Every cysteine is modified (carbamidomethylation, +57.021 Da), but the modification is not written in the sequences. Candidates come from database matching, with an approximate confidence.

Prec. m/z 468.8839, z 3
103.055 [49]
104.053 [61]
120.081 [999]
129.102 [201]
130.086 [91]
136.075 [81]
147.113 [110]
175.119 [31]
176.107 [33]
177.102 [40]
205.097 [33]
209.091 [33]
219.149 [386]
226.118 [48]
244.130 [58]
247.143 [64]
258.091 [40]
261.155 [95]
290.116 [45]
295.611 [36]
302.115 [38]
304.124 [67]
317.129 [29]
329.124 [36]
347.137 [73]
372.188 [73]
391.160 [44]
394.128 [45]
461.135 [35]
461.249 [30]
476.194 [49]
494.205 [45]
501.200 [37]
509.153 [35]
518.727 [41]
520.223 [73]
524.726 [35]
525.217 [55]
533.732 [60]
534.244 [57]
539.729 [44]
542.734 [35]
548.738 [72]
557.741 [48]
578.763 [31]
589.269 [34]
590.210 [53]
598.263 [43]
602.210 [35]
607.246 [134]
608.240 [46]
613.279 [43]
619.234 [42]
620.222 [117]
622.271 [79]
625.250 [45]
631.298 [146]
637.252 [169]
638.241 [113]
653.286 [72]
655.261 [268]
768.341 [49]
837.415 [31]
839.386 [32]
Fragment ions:
| m/z | ion |
|---|---|
| 147.113 | y1 +K |
| 261.155 | y2 +N |
| 655.261 | y6 |
| 768.341 | y7 +I |
| 839.386 | y8 +A |
| 653.286 | y12^2+ |
| 247.143 | b2 +VF |
| 129.102 | y1-18 |
| 130.086 | y1-17 |
| 244.130 | y2-17 |
| 637.252 | y6-18 |
| 638.241 | y6-17 |
| 520.223 | y10-18^2+ |
| 219.149 | a2 |
| 290.116 | int SMA |
| 509.153 | int PGSE(+23.96)N |
| 104.053 | imm. M |
| 120.081 | imm. F |
Assignment: VFTSMAIPGSENK, carrying an aluminium ion in place of three protons (+23.958 Da) at an undetermined site, 0.90
From protein: Outer membrane protein (PBR_0330, D8DXY1)
Residues: 301-313
Species: Segatella baroniae
Measured neutral mass: 1403.630 Da

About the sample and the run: Source species: Segatella baroniae B14. Sample conditions: strain: B14; material: cells; medium: M2-B. Digestion protease: trypsin. Acquisition details: instrument Q Exactive HF, fragmentation HCD.